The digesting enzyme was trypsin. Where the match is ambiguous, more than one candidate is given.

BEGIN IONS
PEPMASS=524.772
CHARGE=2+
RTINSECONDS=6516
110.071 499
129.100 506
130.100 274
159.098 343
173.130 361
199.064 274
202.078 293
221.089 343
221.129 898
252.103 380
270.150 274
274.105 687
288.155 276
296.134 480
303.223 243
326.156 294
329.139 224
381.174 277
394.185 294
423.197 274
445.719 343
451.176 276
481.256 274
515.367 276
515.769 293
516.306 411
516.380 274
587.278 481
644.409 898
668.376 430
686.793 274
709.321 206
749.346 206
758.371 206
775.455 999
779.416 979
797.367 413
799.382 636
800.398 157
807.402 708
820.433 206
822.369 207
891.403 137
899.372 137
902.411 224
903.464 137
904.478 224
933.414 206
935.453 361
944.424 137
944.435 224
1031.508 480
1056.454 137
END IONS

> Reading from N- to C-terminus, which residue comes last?
Lysine, written K.

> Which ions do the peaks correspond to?
* 129.10 = y1-H2O+
* 274.11 = b3+
* 303.22 = y2+
* 481.26 = y8++
* 515.37 = y4+
* 515.77 = precursor-H2O++
* 644.41 = y5+
* 775.46 = y6+
* 902.41 = b8+
* 904.48 = y7+

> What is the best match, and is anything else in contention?
SGEMEIVRK
Est. probability: 90%

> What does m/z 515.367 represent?
Ion y4+ is the peak at m/z 515.367: the last 4 residues (IVRK), charge 1+.

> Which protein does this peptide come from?
site-specific DNA-methyltransferase (adenine-specific) (AA977_06735, A0A1A9HE16, Helicobacter pylori), residues 968 to 976 (other genes whose proteins hold it: 3).

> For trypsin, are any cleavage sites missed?
Cleavage was missed after R8, for a total of 1.

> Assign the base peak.
The peak at m/z 775.455 is y6+: the last 6 residues (MEIVRK), charge 1+.